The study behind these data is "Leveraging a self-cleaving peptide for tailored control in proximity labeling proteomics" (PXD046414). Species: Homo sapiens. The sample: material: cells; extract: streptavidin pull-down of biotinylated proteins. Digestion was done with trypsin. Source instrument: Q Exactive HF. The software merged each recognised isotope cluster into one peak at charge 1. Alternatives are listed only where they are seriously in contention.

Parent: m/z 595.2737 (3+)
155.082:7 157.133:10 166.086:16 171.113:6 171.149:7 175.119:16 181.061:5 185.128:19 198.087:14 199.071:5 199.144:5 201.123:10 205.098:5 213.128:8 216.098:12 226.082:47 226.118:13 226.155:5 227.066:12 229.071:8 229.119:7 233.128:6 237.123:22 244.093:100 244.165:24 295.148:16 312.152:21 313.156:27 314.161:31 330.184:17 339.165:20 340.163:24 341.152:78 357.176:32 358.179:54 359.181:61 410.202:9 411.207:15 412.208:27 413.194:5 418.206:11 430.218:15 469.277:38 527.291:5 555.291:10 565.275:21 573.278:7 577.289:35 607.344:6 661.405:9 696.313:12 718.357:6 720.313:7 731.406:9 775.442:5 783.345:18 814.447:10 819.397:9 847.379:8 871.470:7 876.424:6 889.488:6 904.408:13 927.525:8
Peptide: SDRPVYEGPSMFGGER
Assignment confidence: 99%
Chemical formula: C76H114N22O26S; Theoretical neutral mass: 1782.7995 Da; Matched intensity: 19%; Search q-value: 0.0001; Source protein: YLP motif-containing protein 1 (YLPM1, P49750); Organism: Homo sapiens; Observed mass: 1782.799 Da; Order taken from the database: S1-V5, G13-E15
Marked peaks: 175.119 y1, 341.152 b3-H2O, 418.206 y4, 527.291 a5, 555.291 b5, 565.275 y5, 696.313 y6, 718.357 b6, 783.345 y7, 819.397 a7, 847.379 b7, 876.424 a8, 904.408 b8